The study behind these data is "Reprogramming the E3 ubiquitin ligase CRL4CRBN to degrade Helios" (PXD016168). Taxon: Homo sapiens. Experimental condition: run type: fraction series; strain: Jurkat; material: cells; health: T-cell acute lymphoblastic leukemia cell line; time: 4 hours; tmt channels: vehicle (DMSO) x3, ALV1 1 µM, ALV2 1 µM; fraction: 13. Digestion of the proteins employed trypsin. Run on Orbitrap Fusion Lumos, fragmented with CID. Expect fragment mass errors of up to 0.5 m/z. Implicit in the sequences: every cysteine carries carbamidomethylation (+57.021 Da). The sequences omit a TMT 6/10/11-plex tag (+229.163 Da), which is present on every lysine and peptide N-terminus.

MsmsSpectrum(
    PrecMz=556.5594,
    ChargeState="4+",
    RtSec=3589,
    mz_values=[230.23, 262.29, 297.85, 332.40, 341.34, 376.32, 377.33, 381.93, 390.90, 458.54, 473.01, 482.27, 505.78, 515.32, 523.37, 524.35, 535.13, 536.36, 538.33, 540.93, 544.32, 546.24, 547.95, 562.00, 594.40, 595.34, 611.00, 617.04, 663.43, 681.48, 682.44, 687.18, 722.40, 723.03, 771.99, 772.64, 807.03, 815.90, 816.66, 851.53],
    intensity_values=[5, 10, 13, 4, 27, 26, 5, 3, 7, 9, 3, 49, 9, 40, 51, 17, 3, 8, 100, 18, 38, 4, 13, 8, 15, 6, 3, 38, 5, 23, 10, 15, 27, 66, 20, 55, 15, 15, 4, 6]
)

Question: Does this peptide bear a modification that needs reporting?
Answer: Yep: oxidation on M16.

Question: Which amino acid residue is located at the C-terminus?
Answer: Lysine, symbol K.

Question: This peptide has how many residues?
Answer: A total of 17 residues.

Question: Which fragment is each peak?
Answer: 376.32 (y1), 523.37 (y2), 262.29 (y2(2+)), 594.40 (y3), 297.85 (y3(2+)), 681.48 (y4), 341.34 (y4(2+)), 390.90 (y5(2+)), 851.53 (y6), 546.24 (y14(3+)), 687.18 (b11(2+)), 458.54 (b11(3+)), 722.40 (b12(2+)), 482.27 (b12(3+)), 771.99 (b13(2+)), 515.32 (b13(3+)), 815.90 (b14(2+)), 544.32 (b14(3+)), 617.04 (b16(3+)), 663.43 (y4-H2O), 377.33 (y1 iso1), 524.35 (y2 iso1), 595.34 (y3 iso1), 682.44 (y4 iso1)

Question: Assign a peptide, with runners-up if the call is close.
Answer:
1. CVVHIHTPAGAAVSAM(ox)K (99%)

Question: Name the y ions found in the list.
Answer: y1, y2, y3, y4, y5, y6 and y14.